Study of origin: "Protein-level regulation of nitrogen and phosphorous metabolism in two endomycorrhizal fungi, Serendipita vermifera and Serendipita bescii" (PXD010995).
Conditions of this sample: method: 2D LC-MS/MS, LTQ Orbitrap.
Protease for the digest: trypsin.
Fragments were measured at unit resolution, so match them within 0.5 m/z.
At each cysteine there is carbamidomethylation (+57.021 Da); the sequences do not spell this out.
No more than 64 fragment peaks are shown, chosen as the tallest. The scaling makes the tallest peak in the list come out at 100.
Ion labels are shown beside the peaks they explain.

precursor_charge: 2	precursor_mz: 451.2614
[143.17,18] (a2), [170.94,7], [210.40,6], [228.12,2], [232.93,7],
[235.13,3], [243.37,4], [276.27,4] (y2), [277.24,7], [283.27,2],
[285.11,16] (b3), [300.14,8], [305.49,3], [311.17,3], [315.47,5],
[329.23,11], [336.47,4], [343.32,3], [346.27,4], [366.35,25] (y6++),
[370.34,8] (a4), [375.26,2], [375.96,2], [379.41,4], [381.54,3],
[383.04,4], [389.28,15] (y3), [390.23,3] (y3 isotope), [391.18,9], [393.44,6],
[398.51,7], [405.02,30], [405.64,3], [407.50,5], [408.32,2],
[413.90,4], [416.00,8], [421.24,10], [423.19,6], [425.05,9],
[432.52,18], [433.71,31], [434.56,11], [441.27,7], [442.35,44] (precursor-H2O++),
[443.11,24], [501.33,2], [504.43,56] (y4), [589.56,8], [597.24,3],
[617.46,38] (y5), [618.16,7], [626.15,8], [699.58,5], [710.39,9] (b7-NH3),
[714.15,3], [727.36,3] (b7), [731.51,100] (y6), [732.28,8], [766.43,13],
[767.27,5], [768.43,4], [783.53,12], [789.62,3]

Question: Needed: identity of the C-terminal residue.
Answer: R = arginine.

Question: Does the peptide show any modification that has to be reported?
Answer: No modifications to list.

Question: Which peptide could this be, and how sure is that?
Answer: GINLDLTR, firm, 99%

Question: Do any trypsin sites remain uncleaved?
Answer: No.